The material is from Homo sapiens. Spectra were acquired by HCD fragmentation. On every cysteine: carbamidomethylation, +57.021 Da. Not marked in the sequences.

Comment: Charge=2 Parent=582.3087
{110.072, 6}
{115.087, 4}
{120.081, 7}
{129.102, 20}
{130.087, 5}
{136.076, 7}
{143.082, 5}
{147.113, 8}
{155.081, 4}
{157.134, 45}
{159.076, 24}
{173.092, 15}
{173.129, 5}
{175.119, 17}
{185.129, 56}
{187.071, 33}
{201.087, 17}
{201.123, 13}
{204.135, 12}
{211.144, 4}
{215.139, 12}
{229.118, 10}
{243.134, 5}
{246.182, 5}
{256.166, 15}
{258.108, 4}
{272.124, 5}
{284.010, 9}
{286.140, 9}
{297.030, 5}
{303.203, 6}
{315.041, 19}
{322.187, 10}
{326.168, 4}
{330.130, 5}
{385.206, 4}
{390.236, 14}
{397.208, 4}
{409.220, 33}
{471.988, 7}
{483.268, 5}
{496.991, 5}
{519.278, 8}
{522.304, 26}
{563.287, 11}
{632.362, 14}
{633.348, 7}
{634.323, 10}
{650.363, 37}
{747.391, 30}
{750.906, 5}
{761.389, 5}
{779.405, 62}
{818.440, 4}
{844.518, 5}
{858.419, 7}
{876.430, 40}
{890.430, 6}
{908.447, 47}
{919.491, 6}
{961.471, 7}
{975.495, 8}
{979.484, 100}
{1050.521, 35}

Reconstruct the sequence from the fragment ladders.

Given a precursor m/z of 582.3087 and a charge of 2+, the neutral mass equals 1162.603 Da.

Reading the y ions from the C-terminus, with water plus a proton (19.018) as the start:
y1 175.119: +156.101 = R
y2 322.187: +147.068 = F
y3 409.220: +87.033 = S
y4 522.304: +113.084 = L/I
y5 650.363: +128.059 = Q
y6 779.405: +129.042 = E
y7 908.447: +129.042 = E
y8 979.484: +71.037 = A
y9 1050.521: +71.037 = A
Last y -> MH+ (whole peptide): 113.09 = L/I

b series, read from the N-terminus, starting from a proton (1.007):
b2 185.129: +184.122 = a gap consistent with A + L/I
b3 256.166: +71.037 = A
b4 385.206: +129.040 = E

LAAEEQLSFR is the matched peptide, and its calculated mass is 1162.598 Da. The mass differences alone cannot distinguish L from I.

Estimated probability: 99%
Fragment ions: 979.484 (y(8)); 779.405 (y(6)); 185.129 (b(2)); 908.447 (y(7)); 157.134 (a(2)); 650.363 (y(5)); 1050.521 (y(9)); 409.220 (y(3)); 522.304 (y(4)); 201.087 (int. AE); 175.119 (y(1)); 173.092 (int. AE-CO); 256.166 (b(3)); 201.123 (int. LS); 322.187 (y(2)); 120.081 (imm. F); 961.471 (y(8)-H2O); 890.430 (y(7)-H2O); 761.389 (y(6)-H2O); 272.124 (int. AAE); 330.130 (int. AEE); 143.082 (int. AA); 173.129 (int. LS-CO); 385.206 (b(4)); 115.087 (int. AA-CO); 258.108 (int. EQ)